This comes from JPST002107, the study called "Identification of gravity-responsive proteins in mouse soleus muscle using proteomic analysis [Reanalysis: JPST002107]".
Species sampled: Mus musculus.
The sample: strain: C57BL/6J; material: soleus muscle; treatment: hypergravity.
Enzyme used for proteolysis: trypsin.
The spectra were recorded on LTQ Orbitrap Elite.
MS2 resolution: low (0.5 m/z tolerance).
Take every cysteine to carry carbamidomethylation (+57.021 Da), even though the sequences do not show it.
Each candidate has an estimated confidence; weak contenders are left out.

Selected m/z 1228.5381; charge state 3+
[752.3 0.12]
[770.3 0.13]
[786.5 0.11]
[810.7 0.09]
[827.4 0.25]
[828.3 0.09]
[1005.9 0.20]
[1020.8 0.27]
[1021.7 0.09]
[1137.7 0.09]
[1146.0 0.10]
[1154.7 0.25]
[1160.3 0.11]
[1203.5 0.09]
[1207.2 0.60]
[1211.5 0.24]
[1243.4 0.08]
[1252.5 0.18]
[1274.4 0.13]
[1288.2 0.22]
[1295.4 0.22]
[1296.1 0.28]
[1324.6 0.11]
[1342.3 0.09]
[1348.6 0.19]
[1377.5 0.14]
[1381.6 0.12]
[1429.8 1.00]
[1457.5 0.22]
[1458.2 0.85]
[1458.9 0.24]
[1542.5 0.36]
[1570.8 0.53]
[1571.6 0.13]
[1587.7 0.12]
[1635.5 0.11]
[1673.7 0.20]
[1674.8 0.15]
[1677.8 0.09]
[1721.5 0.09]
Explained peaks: [(752.3, "b9-18"), (770.3, "b9"), (786.5, "y6"), (827.4, "b10"), (828.3, "b10 iso1"), (1005.9, "b23^2"), (1020.8, "y19^2"), (1137.7, "y9"), (1207.2, "b14 or b28-18^2"), (1252.5, "y10"), (1274.4, "b29^2"), (1295.4, "y25^2"), (1377.5, "b16"), (1457.5, "y29^2 or b17-17"), (1542.5, "b34^2"), (1587.7, "b18"), (1673.7, "y15 or b36^2"), (1677.8, "y34^2")]
Sequence: GSQGSQGPAGPP[Oxidation]GP[Oxidation]P[Oxidation]GPP[Oxidation]GPP[Oxidation]GVSGGGYDFGFEGDFYR, speculative; GSQGSQGPAGPP[Oxidation]GPP[Oxidation]GP[Oxidation]P[Oxidation]GPP[Oxidation]GVSGGGYDFGFEGDFYR, speculative; GSQGSQGPAGP[Oxidation]P[Oxidation]GPP[Oxidation]GPP[Oxidation]GPP[Oxidation]GVSGGGYDFGFEGDFYR, speculative
The doubt is over which residue is modified.